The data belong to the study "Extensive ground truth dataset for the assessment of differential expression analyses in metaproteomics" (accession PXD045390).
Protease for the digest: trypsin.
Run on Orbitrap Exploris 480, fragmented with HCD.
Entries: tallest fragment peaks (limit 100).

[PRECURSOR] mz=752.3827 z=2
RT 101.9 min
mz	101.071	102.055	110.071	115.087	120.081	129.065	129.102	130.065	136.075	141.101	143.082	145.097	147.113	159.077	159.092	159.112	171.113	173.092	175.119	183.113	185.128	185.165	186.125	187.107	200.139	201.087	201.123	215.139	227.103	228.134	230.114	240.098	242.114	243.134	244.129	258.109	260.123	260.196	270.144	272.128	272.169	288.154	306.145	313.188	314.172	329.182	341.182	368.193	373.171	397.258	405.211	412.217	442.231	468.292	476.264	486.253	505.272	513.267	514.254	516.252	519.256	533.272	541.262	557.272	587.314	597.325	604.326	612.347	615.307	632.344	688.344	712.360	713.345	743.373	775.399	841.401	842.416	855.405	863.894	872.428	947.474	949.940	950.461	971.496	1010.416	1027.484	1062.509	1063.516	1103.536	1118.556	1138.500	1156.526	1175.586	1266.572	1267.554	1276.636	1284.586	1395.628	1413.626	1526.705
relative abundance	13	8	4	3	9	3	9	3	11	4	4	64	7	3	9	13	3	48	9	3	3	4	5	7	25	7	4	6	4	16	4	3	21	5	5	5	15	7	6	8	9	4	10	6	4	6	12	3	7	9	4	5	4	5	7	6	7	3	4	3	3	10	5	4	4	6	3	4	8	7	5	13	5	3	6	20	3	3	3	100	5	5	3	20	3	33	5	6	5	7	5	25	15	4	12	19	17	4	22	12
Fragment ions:
120.081: Imm-F
175.119: y1
200.139: a2
228.134: b2
306.145: TGF internal
329.182: b3
368.193: b4-H2O
405.211: TGFV internal
476.264: y4
486.253: y9^2
533.272: b5
615.307: b6-NH3
632.344: b6
688.344: y6
712.360: b7-NH3
743.373: p-H2O^2
855.405: y8-NH3
872.428: y8
971.496: y9
1118.556: y10
1175.586: y11
1276.636: y12
Best match: NITGFVPSPDGMIR
ID confidence: very strong
Alternatives: none close
Mods: none; Molecular formula: C66H106N18O20S; Precursor error: -2.9 ppm; Bonds covered: 8 of 13; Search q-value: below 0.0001; Order not shown by the fragments: N1-I2, P7-S8, P9-D10, G11-I13
Another precursor seems to contribute: TASVTAAELEQEWEDEAHLK, charge 3, m/z 753.02; its peaks: y1 147.113, b2 173.092, b3 260.123, y2 260.196, y3 397.258, y4 468.292, y7 841.401, y8 1027.484, y9 1156.526, y10 1284.586, y11 1413.626, y12 1526.705